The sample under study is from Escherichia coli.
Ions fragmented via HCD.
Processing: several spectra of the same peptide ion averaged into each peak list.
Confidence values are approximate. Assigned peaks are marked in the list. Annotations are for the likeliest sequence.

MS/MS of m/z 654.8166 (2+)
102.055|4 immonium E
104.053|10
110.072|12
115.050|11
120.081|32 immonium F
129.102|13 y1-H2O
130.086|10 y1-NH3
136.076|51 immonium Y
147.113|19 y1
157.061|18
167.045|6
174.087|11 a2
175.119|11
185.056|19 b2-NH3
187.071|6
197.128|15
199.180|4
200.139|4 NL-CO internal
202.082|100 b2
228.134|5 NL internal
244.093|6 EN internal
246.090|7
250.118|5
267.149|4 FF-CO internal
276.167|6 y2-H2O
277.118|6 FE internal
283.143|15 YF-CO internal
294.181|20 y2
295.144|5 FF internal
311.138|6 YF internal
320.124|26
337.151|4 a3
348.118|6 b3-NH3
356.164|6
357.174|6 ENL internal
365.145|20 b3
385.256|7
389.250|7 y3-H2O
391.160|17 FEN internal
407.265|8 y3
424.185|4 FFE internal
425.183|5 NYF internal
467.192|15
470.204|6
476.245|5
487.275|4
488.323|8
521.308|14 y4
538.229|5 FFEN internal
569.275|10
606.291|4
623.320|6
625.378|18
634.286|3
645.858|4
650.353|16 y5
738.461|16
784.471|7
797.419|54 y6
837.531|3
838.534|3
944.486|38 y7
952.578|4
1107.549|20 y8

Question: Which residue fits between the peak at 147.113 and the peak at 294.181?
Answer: The step is 147.068; phenylalanine (F) has residue mass 147.068 and matches it.

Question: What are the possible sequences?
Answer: {"SNYFFENLFK": "99%"}

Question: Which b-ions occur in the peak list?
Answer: b2 and b3.

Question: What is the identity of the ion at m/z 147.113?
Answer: m/z 147.113 represents y1, namely the last residue (K), charge 1+.

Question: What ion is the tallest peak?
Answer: The ion observed at m/z 202.082 is b2. It represents the first 2 residues (SN), charge 1+.